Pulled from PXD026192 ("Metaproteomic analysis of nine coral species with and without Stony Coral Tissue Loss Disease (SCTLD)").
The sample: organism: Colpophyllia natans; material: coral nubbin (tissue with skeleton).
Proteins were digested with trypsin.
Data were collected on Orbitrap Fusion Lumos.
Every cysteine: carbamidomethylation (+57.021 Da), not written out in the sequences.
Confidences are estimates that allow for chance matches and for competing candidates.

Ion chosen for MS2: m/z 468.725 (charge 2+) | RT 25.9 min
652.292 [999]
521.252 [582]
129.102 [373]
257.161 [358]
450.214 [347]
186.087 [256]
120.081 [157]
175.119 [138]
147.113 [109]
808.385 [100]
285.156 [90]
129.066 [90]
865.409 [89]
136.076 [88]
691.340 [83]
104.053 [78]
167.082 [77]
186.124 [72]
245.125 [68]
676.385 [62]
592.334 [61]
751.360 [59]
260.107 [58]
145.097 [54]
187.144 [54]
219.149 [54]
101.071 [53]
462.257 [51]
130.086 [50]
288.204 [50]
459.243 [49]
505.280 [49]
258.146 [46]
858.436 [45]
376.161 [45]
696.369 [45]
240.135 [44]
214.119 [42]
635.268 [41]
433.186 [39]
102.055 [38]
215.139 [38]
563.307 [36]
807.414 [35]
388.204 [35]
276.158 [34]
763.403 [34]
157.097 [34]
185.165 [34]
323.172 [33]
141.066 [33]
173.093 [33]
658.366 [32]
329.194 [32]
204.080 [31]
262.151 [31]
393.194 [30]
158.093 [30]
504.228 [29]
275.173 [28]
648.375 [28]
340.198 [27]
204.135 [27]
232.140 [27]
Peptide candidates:
1) AGGVMAGMSR | 0.99
Modified residues: none
Formula: C36H65N13O12S2
Monoisotopic mass: 935.4317 Da
Backbone bonds with an ion: 9 of 9
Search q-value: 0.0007
Order not fixed by the main ion series: none
Peaks accounted for:
y6: 652.292
y5: 521.252
GV-CO internal: 129.102
a4: 257.161
y4: 450.214
b3: 186.087
y1: 175.119
y8: 808.385
b4: 285.156
b2: 129.066
y9: 865.409
M immonium: 104.053
y2-NH3: 245.125
y7: 751.360
MAG internal: 260.107
a2: 101.071
GGV internal: 214.119
y6-NH3: 635.268
y4-NH3: 433.186
GV internal: 157.097
y2: 262.151
y3: 393.194
a3: 158.093
y5-NH3: 504.228